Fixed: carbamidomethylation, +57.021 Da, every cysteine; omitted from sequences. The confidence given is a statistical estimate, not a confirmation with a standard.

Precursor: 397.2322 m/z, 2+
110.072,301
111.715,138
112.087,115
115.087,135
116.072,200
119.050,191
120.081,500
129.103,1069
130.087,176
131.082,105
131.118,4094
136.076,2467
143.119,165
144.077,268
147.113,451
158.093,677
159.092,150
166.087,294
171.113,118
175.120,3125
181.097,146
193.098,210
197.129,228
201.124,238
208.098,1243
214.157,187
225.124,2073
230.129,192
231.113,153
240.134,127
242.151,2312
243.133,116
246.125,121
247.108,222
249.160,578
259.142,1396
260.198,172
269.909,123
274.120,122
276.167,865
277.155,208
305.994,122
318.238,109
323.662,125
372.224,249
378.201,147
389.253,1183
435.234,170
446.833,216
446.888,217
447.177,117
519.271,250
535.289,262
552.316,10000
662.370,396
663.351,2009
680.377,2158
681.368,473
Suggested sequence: IQYLTR, 0.70; IQYITR, 0.30
The sequence fits with Ile and with Leu.
Neutral mass: 792.450 Da
Fragment ions (top candidate):
* 552.316 = y4
* 175.120 = y1
* 136.076 = immonium Y
* 242.151 = b2
* 680.377 = y5
* 225.124 = b2-NH3
* 663.351 = y5-NH3
* 259.142 = y2-NH3
* 389.253 = y3
* 276.167 = y2
* 158.093 = y1-NH3
* 249.160 = internal YL-CO
* 662.370 = y5-H2O
* 535.289 = y4-NH3
* 372.224 = y3-NH3
* 277.155 = internal YL
* 214.157 = a2
* 378.201 = internal YLT
* 112.087 = immonium R-NH3

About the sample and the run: Sample source (organism): Homo sapiens. Protease for the digest: trypsin. How were the ions fragmented? By HCD.